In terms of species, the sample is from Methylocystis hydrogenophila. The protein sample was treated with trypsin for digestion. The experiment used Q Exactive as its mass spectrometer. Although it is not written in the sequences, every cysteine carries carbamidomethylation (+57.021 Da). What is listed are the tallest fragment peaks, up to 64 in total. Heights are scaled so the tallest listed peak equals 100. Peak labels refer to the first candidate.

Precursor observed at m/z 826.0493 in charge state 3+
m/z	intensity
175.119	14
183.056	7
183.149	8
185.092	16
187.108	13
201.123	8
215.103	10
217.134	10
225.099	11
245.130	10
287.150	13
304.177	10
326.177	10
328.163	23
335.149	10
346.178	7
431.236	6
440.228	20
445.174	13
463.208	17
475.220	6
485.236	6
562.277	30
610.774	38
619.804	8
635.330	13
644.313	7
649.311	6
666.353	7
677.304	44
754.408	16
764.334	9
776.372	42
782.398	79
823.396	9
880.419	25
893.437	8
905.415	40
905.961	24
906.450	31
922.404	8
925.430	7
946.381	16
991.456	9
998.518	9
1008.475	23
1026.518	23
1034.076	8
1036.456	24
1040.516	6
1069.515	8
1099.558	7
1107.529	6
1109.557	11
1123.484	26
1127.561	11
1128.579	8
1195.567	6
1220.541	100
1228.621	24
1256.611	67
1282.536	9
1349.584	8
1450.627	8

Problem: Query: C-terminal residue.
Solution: Arginine (R).

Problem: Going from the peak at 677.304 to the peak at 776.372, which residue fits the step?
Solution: That is a gap of 99.068, so it matches valine (V) (residue mass 99.068).

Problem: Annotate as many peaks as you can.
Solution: 175.119 [y1], 335.149 [y2], 463.208 [y3], 562.277 [y4], 677.304 [y5], 776.372 [y6], 905.415 [y7], 1036.456 [y8], 1123.484 [y9], 1220.541 [y10], 610.774 [y10²⁺], 1349.584 [y11], 1450.627 [y12], 304.177 [b2], 635.330 [b5], 782.398 [b6], 440.228 [b7²⁺], 1026.518 [b8], 1127.561 [b9], 1256.611 [b10], 287.150 [b2-NH3], 1109.557 [b9-H2O], 619.804 [b10-H2O²⁺], 754.408 [a6], 998.518 [a8], 1228.621 [a10], 185.092 [int PS], 187.108 [int VD-CO], 215.103 [int VD], 217.134 [int FP-CO], 245.130 [int FP], 328.163 [int PFT-H2O], 346.178 [int PFT], 445.174 [int EPSM], 475.220 [int PFTE]

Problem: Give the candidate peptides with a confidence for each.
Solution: FRPSFFPFTEPSMEVDVQCR (prob. 99%)

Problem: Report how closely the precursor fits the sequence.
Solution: The calculated m/z equals 826.0523; accordingly, the error equals -3.7 ppm.